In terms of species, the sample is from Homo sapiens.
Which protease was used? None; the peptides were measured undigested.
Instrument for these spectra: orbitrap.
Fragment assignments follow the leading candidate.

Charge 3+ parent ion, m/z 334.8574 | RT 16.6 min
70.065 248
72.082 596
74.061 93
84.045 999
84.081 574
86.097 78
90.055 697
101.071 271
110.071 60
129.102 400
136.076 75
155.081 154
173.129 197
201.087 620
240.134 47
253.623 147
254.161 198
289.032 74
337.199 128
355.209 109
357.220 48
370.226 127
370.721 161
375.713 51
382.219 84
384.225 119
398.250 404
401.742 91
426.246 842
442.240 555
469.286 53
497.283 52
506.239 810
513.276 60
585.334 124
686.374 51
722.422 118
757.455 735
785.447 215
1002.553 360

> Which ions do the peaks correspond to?
y1 90.055; b5 585.334; b6 686.374; b7 785.447; y2-17 201.087; b2-17 240.134; b7-18^2 384.225; a7 757.455; p 1002.553; imm(V) 72.082; imm(T) 74.061; imm(E-18) 84.045; imm(K-17) 84.081; imm(Q) 101.071

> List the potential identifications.
KQKAETVQA
Match probability: 99%
Probably co-isolated: RPTAAPRSM[Oxidation] (3+, m/z 334.84): b2 254.161; b3 355.209; b4 426.246; b5 497.283; y4 506.239